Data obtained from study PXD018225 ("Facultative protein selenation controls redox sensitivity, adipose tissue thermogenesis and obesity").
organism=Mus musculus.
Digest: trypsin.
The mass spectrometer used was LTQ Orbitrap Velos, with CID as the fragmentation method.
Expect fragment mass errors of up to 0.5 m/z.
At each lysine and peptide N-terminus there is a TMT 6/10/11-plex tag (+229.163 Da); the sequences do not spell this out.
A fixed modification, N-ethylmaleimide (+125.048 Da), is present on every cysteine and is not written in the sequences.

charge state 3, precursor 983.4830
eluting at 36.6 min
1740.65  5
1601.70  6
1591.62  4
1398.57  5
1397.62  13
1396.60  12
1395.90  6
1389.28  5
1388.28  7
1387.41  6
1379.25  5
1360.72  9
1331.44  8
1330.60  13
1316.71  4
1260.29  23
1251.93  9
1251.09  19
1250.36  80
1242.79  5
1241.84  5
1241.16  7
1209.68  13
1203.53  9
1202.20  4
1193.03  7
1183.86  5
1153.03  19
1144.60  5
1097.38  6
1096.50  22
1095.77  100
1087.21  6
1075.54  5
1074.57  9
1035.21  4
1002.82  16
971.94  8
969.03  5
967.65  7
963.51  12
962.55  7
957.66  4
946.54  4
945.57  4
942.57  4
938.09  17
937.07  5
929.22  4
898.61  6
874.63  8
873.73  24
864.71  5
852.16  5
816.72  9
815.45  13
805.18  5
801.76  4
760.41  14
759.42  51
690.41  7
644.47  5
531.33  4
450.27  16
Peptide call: SLTLDGEEENGQVPLREASEDTSSR
Confidence in the match: 0.99
Chemical formula: C117[13C]4H199N34[15N]O50 | Error: +2.1 ppm | Share of listed intensity explained: 66% | Source protein: Eukaryotic translation initiation factor 2D (Eif2d, Q61211) | Protein's organism: Mus musculus | Stretches of unproven order: G6-E7, N10-V13, P14-D21, T22-R25
Marked peaks:
1740.65  5 [?]
1601.70  6 [b_13]
1591.62  4 [?]
1398.57  5 [?]
1397.62  13 [?]
1396.60  12 [?]
1395.90  6 [?]
1389.28  5 [?]
1388.28  7 [?]
1387.41  6 [?]
1379.25  5 [?]
1360.72  9 [?]
1331.44  8 [y_12-NH3 iso1]
1330.60  13 [y_12-NH3]
1316.71  4 [y_24++]
1260.29  23 [y_23++]
1251.93  9 [?]
1251.09  19 [y_23-H2O++]
1250.36  80 [b_21++ or y_11]
1242.79  5 [?]
1241.84  5 [?]
1241.16  7 [b_21-H2O++]
1209.68  13 [y_22++]
1203.53  9 [b_9]
1202.20  4 [?]
1193.03  7 [?]
1183.86  5 [?]
1153.03  19 [y_21++]
1144.60  5 [?]
1097.38  6 [?]
1096.50  22 [?]
1095.77  100 [y_20++]
1087.21  6 [?]
1075.54  5 [b_8 iso1]
1074.57  9 [b_8]
1035.21  4 [?]
1002.82  16 [y_18++]
971.94  8 [?]
969.03  5 [?]
967.65  7 [?]
963.51  12 [y_9-H2O]
962.55  7 [?]
957.66  4 [?]
946.54  4 [?]
945.57  4 [b_7]
942.57  4 [?]
938.09  17 [y_17++]
937.07  5 [?]
929.22  4 [?]
898.61  6 [?]
874.63  8 [?]
873.73  24 [y_16++]
864.71  5 [?]
852.16  5 [?]
816.72  9 [y_15++ or b_6]
815.45  13 [?]
805.18  5 [?]
801.76  4 [?]
760.41  14 [b_5 iso1]
759.42  51 [b_5]
690.41  7 [?]
644.47  5 [b_4]
531.33  4 [b_3]
450.27  16 [y_4]